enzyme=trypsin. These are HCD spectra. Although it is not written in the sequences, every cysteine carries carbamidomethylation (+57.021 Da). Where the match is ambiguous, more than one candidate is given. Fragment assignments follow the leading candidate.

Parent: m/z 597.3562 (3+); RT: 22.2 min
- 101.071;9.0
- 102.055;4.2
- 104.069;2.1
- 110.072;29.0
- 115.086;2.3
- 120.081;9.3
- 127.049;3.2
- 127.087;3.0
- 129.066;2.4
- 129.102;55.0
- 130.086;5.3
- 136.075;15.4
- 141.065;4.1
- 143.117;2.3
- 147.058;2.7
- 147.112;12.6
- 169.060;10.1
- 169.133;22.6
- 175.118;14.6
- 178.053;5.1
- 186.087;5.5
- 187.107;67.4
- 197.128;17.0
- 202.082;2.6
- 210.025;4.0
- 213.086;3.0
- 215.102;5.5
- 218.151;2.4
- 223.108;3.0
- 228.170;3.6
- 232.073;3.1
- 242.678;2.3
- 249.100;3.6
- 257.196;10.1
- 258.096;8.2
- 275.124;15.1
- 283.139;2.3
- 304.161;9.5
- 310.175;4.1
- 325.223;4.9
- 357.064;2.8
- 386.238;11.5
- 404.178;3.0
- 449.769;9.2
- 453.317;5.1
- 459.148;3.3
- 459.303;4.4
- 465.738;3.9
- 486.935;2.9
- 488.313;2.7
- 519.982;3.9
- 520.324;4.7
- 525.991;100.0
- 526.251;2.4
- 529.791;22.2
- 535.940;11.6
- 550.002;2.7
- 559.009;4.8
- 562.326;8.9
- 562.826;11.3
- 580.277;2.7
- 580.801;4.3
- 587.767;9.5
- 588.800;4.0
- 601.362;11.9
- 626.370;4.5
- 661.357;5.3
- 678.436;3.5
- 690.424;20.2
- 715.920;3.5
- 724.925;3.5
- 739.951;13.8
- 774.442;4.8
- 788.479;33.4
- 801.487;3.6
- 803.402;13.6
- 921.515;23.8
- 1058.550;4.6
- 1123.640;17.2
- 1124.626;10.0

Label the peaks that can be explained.
147.112: y1 +K, 218.151: y2 +A, 386.238: y4 +PA, 601.362: y6 +SK, 801.487: y8 +SI, 449.769: y9++ +P, 1123.640: y12 +PAG, 562.326: y12++, 626.370: y13++ +K, 690.424: y14++ +K, 739.951: y15++ +V, 788.479: y16++ +P, 525.991: y16+++, 559.009: y17+++ +V, 215.102: b2 +DV, 129.102: y1-H2O, 130.086: y1-NH3, 187.107: a2, 325.223: internal PVK, 453.317: internal PVKK, 562.826: y12++ iso1

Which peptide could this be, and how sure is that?
#1 DVPVKKPAGPSISKPAAK (99%)